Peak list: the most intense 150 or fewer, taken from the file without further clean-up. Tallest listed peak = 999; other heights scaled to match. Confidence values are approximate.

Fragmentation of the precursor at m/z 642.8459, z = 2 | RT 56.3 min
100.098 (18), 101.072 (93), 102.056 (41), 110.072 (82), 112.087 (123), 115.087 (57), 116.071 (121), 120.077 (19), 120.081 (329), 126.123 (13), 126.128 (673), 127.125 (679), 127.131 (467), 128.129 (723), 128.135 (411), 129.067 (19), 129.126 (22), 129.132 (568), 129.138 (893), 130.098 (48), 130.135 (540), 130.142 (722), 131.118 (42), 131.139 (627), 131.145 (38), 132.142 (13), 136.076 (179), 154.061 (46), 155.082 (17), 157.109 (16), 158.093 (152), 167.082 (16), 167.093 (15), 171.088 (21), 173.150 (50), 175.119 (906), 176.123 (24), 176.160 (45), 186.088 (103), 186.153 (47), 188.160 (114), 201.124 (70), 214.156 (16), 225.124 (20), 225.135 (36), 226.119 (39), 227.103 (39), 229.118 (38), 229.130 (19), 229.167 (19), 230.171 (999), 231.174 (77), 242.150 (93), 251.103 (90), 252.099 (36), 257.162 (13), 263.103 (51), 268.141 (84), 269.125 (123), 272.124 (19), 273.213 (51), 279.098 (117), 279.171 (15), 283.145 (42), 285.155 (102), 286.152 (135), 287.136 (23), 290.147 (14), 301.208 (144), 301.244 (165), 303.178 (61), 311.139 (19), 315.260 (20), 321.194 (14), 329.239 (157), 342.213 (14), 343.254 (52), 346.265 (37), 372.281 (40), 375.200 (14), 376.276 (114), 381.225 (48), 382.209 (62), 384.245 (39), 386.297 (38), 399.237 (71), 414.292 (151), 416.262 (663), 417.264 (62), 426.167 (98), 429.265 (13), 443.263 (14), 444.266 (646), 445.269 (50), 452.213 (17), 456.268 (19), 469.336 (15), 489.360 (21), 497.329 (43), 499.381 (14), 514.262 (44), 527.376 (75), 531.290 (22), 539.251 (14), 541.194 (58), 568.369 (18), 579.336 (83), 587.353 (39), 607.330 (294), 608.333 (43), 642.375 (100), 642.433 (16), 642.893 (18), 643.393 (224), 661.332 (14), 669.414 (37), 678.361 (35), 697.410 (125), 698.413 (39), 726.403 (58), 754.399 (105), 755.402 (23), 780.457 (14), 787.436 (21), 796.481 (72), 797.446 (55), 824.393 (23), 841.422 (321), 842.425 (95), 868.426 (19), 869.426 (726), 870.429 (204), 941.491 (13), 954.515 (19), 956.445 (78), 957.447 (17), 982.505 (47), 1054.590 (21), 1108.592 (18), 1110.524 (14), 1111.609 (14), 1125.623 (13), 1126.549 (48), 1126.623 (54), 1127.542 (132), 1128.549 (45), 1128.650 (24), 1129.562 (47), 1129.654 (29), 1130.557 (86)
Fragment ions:
y1: 175.119
y2: 303.178
y3: 416.262
y4: 531.290
y5: 678.361
y6: 841.422
y7: 956.445
b1: 329.239
b2: 444.266
b3: 607.330
b4: 754.399
b5: 869.426
b6: 982.505
y1-H2O: 157.109
y1-NH3: 158.093
y2-NH3: 286.152
y3-NH3: 399.237
y4-NH3: 514.262
y5-NH3: 661.332
y6-NH3: 824.393
a1: 301.244
a3: 579.336
a4: 726.403
a6: 954.515
int(DL-CO): 201.124
int(LQ-CO): 214.156
int(DL): 229.118
int(LQ): 242.150
int(DY-CO): 251.103
int(FD): 263.103
int(DY): 279.098
int(YF-CO): 283.145
int(YF): 311.139
int(DYF): 426.167
int(YFDL): 539.251
int(DYFD): 541.194
imm Q: 101.072
imm R-NH3: 112.087
imm F: 120.081
imm Y: 136.076
tag ion: 230.171
tag reporter: 126.123
tag reporter: 126.128
tag reporter: 127.125
tag reporter: 127.131
tag reporter: 128.129
tag reporter: 128.135
tag reporter: 129.126
tag reporter: 129.132
tag reporter: 129.138
tag reporter: 130.135
tag reporter: 130.142
tag reporter: 131.139
tag reporter: 131.145
tag reporter isotope: 132.142
y1 isotope: 176.123
tag ion isotope: 231.174
y3 isotope: 417.264
b2 isotope: 445.269
b3 isotope: 608.333
b4 isotope: 755.402
y6 isotope: 842.425
b5 isotope: 870.429
y7 isotope: 957.447
Peptide candidates:
  [+229.1629]-VDYFDLQR (high)
Modifications: a TMT 6/10/11-plex tag on the N-terminus
Calculated monoisotopic mass: 1283.6713 Da
Matched intensity: 78%
Bond coverage: 7 of 7
Protein match: E3 ubiquitin-protein ligase RNF123 (Rnf123, Q5XPI3)
Taxon: Mus musculus
Measured neutral mass: 1283.677 Da
Order not fixed by the main ion series: none

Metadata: Sample source (organism): Mus musculus. Recorded for this sample: material: skeletal muscle. Proteolytic enzyme: trypsin. The peptides were measured on Q Exactive HF.